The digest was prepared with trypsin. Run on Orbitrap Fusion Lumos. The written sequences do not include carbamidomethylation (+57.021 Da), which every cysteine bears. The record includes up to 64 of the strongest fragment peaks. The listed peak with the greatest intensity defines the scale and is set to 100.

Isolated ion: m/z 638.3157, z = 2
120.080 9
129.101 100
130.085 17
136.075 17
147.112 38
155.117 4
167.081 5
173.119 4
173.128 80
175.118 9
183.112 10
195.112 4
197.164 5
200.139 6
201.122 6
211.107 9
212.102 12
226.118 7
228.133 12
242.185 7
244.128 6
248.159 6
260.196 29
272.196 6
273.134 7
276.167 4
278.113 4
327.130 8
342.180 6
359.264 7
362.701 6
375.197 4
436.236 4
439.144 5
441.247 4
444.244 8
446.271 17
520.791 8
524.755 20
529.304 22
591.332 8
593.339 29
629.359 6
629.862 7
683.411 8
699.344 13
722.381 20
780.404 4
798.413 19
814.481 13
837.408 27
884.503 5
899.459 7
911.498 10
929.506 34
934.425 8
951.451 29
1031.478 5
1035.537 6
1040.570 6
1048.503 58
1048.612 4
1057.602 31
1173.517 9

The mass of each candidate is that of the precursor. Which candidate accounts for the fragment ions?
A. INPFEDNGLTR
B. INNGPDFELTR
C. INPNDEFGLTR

The answer is C, INPNDEFGLTR.

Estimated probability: 0.99
Assignments:
120.080 immonium F
175.118 y1
200.139 a2
211.107 b2-17
228.133 b2
276.167 y2
327.130 internal PND
446.271 y4
524.755 y9^2
593.339 y5
722.381 y6
837.408 y7
934.425 y8-17
951.451 y8
1031.478 y9-17
1048.503 y9